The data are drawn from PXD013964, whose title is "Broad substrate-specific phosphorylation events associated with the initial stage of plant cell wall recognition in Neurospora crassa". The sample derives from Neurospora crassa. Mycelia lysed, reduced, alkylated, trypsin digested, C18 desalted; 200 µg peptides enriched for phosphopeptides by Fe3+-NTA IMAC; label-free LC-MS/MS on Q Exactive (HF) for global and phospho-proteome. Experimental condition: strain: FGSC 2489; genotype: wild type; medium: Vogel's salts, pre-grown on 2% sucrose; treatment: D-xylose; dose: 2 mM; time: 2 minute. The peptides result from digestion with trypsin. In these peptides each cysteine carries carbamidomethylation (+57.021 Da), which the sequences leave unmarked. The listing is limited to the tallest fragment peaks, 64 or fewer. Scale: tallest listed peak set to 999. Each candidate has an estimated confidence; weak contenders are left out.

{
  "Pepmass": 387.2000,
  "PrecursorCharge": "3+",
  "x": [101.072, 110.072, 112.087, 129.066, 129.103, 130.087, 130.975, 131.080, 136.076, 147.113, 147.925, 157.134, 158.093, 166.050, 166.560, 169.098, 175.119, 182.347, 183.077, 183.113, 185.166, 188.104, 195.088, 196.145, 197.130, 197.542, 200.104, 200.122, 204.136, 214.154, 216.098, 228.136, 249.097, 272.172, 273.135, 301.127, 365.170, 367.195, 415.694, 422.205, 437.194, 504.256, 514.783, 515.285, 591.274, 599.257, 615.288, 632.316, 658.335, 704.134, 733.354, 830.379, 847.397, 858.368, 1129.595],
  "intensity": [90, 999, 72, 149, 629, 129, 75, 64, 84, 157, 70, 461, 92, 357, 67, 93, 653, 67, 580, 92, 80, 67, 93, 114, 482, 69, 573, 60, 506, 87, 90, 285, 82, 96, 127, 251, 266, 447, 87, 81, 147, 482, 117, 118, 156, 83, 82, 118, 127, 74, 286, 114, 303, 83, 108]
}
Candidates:
1) AQINTQHYGK - 0.99
Theoretical neutral mass: 1158.5782 Da
Error: +0.0 ppm
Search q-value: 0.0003
Protein match: Proteasome subunit alpha type (pca-6, Q1K6X9)
Neutral mass: 1158.578 Da
Order not shown by the fragments: A1-Q2
Fragment matches: [(110.072, "H immonium"), (129.103, "y1-H2O"), (183.077, "b2-NH3"), (200.104, "b2"), (204.136, "y2"), (504.256, "y4"), (367.195, "y3"), (847.397, "y7"), (733.354, "y6"), (228.136, "IN internal"), (301.127, "HY internal"), (147.113, "y1"), (130.087, "y1-NH3"), (273.135, "HY-CO internal"), (632.316, "y5"), (830.379, "y7-NH3"), (216.098, "NT internal"), (101.072, "Q immonium"), (415.694, "y7-NH3^2+"), (136.076, "Y immonium"), (615.288, "y5-NH3"), (188.104, "NT-CO internal")]